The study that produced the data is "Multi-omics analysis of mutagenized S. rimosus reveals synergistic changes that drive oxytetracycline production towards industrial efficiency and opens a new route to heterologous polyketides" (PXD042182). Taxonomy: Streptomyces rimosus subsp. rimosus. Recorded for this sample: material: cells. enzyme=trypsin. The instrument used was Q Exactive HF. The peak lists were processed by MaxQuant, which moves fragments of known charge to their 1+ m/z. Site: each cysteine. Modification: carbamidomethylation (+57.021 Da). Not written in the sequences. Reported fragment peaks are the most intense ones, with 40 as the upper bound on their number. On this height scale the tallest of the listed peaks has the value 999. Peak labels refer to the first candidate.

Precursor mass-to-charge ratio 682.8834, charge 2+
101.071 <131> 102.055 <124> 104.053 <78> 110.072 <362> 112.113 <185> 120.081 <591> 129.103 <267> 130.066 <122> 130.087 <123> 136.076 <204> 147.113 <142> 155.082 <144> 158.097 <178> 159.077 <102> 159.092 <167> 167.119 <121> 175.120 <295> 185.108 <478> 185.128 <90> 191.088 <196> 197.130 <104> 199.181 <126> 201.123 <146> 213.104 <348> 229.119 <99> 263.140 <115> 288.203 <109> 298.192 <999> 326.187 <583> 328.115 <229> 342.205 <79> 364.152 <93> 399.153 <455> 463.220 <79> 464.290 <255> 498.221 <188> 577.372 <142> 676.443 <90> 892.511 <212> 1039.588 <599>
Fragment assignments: y1 at 147.113, y4 at 464.290, y5 at 577.372, y6 at 676.443, y8 at 892.511, y9 at 1039.588, b2 at 326.187, y1-H2O at 129.103, y1-NH3 at 130.087, a1 at 112.113, a2 at 298.192, int. FTD at 364.152, int. FTDV at 463.220, imm(F) at 120.081, imm(W) at 159.092
Proposed peptide: [Delta:H(2)C(2)]-LWFTDVLGFLK
ID confidence: 80%
Close rivals: something else, 20%
Measured neutral mass: 1363.752 Da